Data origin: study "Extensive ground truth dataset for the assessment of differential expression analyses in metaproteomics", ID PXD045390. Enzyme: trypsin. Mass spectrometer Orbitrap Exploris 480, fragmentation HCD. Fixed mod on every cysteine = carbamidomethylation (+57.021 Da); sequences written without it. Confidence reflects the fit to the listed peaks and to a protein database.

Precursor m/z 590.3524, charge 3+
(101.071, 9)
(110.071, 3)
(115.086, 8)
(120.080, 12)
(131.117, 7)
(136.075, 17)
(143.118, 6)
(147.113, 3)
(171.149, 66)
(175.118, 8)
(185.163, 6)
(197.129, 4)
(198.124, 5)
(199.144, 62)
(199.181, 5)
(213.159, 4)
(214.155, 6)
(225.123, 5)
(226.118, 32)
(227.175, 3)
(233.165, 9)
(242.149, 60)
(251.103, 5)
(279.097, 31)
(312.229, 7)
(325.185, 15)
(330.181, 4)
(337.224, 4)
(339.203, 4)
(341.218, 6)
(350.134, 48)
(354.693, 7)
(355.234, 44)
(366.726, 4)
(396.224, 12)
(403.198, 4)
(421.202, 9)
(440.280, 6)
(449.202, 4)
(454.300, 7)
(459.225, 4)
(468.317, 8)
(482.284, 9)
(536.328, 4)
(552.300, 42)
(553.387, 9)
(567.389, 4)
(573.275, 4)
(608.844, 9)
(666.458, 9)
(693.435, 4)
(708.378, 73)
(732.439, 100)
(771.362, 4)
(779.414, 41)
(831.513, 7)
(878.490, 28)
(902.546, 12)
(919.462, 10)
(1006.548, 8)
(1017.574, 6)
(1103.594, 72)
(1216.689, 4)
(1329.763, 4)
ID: VVIQLLPQVAPEHVAR
Confidence in the match: almost certain
Next best: none
Elemental formula: C81H137N23O21
Theoretical neutral mass: 1768.0359 Da
Precursor mass error: -0.3 ppm
Bonds covered: 11 of 15
Ion assignments:
708.378 y6+
1103.594 y10+
171.149 a2+
199.144 b2+
242.149 internal IQ
355.234 internal IQL
552.300 y10++
779.414 y7+
226.118 internal PQ
878.490 y8+
325.185 internal PQV
396.224 internal PQVA
666.458 b6+
101.071 immonium Q
482.284 y4+
608.844 y11++
175.118 y1+
1006.548 y9+
468.317 internal IQLL
354.693 y6++
312.229 b3+
454.300 internal VIQL
341.218 internal VIQ
185.163 internal VI-CO
214.155 internal IQ-CO
198.124 internal PQ-CO
199.181 internal LL-CO
1216.689 y11+
1329.763 y12+
213.159 internal VI
339.203 internal LPQ
110.071 immonium H
227.175 internal LL